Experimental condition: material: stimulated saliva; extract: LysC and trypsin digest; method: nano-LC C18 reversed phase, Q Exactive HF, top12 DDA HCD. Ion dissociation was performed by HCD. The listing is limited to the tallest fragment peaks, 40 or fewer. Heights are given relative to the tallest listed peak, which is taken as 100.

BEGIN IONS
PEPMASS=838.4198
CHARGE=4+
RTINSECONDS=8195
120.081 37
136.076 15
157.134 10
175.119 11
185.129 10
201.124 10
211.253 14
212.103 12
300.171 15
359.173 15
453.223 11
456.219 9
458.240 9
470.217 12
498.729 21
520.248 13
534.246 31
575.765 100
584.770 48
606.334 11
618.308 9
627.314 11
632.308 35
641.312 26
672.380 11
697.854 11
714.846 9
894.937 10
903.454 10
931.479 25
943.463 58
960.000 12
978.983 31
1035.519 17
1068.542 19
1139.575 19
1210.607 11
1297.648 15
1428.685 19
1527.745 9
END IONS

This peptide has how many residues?
It contains 31 residues.

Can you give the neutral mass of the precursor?
The m/z less the proton mass (1.00728), all multiplied by 4, is 3349.650 Da.

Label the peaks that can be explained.
175.119 (y1 +R), 672.380 (y6), 931.479 (y8 +C[+57.0215]V), 1068.542 (y9 +H), 1139.575 (y10 +A), 1210.607 (y11 +A), 1297.648 (y12 +S), 1428.685 (y13 +M), 714.846 (y13^2), 1527.745 (y14 +V), 894.937 (y16^2 +NF), 943.463 (y17^2 +P), 978.983 (y18^2 +A), 1035.519 (y19^2 +I), 470.217 (b8^2), 498.729 (b9^2 +G), 534.246 (b10^2 +A), 584.770 (b11^2 +T), 641.312 (b12^2 +L), 697.854 (b13^2 +I), 575.765 (b11-18^2), 632.308 (b12-18^2), 903.454 (b17-18^2), 157.134 (int IA-28), 185.129 (int IA), 212.103 (int PN), 359.173 (int PNF), 458.240 (int PNFV), 120.081 (imm(F))

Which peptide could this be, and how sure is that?
[-17.0265]-QLRGGHFC[+57.0215]GATLIAPNFVMSAAHC[+57.0215]VANVNVR - very strong

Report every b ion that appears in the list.
b8, b9, b10, b11, b12 and b13.

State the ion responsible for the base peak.
m/z 575.765 is labelled b11-18^2, which refers to the first 11 residues (QLRGGHFCGAT), charge 2+ after loss of water.